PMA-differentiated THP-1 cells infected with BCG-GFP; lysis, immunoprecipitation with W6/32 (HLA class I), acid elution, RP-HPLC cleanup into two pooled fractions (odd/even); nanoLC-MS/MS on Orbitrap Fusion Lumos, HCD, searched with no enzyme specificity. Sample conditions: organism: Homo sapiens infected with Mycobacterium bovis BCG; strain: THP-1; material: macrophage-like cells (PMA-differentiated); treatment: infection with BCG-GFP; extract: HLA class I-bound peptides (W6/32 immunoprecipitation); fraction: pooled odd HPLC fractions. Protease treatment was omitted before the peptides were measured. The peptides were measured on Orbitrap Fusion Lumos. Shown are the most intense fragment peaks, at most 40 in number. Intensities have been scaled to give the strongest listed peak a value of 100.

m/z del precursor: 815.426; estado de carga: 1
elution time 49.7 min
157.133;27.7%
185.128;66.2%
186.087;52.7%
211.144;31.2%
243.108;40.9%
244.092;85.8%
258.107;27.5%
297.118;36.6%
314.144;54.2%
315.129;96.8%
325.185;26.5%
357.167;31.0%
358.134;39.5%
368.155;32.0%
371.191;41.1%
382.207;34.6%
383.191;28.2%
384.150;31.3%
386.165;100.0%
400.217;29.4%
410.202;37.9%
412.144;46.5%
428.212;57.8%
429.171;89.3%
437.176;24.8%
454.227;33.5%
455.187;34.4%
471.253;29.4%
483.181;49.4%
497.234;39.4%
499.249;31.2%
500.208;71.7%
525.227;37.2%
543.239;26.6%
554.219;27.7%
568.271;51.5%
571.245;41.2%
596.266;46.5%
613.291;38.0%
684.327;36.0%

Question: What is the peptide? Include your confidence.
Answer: AADGANALL
Certainty: good, 90%

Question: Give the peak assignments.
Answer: 243.108: internal GAN; 244.092: internal ADG; 258.107: b3; 297.118: b4-H2O; 314.144: internal GANA; 315.129: b4; 358.134: internal DGAN; 368.155: b5-H2O; 386.165: b5; 483.181: b6-NH3; 500.208: b6; 554.219: b7-NH3; 571.245: b7; 684.327: b8